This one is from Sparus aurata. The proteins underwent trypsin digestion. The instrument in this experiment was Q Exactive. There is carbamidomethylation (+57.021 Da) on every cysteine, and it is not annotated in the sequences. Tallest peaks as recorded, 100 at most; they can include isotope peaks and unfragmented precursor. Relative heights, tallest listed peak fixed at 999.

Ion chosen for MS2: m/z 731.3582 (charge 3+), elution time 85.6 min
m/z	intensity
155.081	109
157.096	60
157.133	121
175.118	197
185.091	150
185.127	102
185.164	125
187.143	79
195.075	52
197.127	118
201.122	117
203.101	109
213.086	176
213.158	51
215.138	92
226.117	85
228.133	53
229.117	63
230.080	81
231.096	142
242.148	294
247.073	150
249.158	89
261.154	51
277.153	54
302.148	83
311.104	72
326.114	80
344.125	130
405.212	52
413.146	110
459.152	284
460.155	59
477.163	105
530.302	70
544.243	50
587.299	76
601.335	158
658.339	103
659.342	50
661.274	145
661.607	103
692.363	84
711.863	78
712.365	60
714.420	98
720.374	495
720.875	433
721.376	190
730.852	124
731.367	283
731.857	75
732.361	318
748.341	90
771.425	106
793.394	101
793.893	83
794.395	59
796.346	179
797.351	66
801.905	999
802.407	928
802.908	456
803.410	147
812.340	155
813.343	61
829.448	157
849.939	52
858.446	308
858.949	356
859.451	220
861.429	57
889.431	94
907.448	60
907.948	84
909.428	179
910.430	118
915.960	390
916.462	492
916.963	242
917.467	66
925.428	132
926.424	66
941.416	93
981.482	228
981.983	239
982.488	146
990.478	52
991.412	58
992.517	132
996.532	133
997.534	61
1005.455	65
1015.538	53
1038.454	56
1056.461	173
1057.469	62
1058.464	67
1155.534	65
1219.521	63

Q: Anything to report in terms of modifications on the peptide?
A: No, nothing to report.

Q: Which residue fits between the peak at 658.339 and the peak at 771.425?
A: The spacing comes out at 113.086. That corresponds to leucine or isoleucine (L/I), residue mass 113.084.

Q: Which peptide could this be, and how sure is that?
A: ETMDIYGTREPQLAFHQR
Assignment confidence: 99%

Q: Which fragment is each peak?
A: y1 at 175.118, a2 at 203.101, b2-H2O at 213.086, b2 at 231.096, b3-H2O at 344.125, b4-H2O at 459.152, b4-H2O isotope at 460.155, b4 at 477.163, y4 at 587.299, y5 at 658.339, y5 isotope at 659.342, y12-NH3²⁺ at 711.863, y12-NH3²⁺ isotope at 712.365, y12²⁺ at 720.374, y12²⁺ isotope at 720.875, y12²⁺ 2nd isotope at 721.376, y6 at 771.425, y13-NH3²⁺ at 793.394, y13-NH3²⁺ isotope at 793.893, y13-NH3²⁺ 2nd isotope at 794.395, y13²⁺ at 801.905, y13²⁺ isotope at 802.407, y13²⁺ 2nd isotope at 802.908, y13²⁺ 3rd isotope at 803.410, y14-NH3²⁺ at 849.939, y14²⁺ at 858.446, y14²⁺ isotope at 858.949, y14²⁺ 2nd isotope at 859.451, y15-NH3²⁺ at 907.448, y15-NH3²⁺ isotope at 907.948, y15²⁺ at 915.960, y15²⁺ isotope at 916.462, y15²⁺ 2nd isotope at 916.963, y15²⁺ 3rd isotope at 917.467, y16²⁺ at 981.482, y16²⁺ isotope at 981.983, y16²⁺ 2nd isotope at 982.488, y8 at 996.532, y8 isotope at 997.534

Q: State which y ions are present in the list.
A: y1, y4, y5, y6, y8, y12, y13, y14, y15 and y16.

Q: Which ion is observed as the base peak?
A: That's y13²⁺ at m/z 801.905, in other words the last 13 residues (YGTREPQLAFHQR), charge 2+.

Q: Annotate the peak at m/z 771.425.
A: The ion at m/z 771.425 is y6, corresponding to the last 6 residues (LAFHQR), charge 1+.